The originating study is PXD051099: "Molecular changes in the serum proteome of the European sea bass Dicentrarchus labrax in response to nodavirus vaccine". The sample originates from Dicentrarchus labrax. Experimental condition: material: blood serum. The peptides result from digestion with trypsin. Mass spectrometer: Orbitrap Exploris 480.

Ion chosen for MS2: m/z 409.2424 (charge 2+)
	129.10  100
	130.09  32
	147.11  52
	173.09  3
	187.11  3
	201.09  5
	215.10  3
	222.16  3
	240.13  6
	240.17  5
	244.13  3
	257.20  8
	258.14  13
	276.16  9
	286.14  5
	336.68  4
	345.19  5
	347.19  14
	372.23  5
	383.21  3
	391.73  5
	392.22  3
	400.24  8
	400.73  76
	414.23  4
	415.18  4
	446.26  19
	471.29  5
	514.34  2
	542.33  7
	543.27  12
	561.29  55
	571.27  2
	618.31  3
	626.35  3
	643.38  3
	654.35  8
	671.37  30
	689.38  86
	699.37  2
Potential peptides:
1. KKDVAEK | high, 99%
Chemical formula: C35H64N10O12 | Error: -0.3 ppm | Intensity explained: 94% | Bonds covered: 6 of 6 | Protein match: Integrin beta (LOC127368572, A0A8P4KS23) | Location: 114-120 | Order taken from the database: none
Annotation:
	129.10  100 y1-H2O
	130.09  32 y1-NH3
	147.11  52 y1
	173.09  3 int(AE-CO)
	187.11  3 int(DV-CO)
	201.09  5 int(AE)
	215.10  3 int(DV)
	222.16  3 none
	240.13  6 none
	240.17  5 b2-NH3
	244.13  3 int(KD)
	257.20  8 b2
	258.14  13 y2-H2O
	276.16  9 y2
	286.14  5 int(DVA)
	336.68  4 y6-NH3++
	345.19  5 y6++
	347.19  14 y3
	372.23  5 b3
	383.21  3 none
	391.73  5 none
	392.22  3 none
	400.24  8 precursor-H2O++
	400.73  76 precursor-NH3++
	414.23  4 int(KDVA)
	415.18  4 int(DVAE)
	446.26  19 y4
	471.29  5 b4
	514.34  2 a5
	542.33  7 b5
	543.27  12 y5-H2O
	561.29  55 y5
	571.27  2 none
	618.31  3 none
	626.35  3 none
	643.38  3 a6
	654.35  8 none
	671.37  30 b6
	689.38  86 y6
	699.37  2 none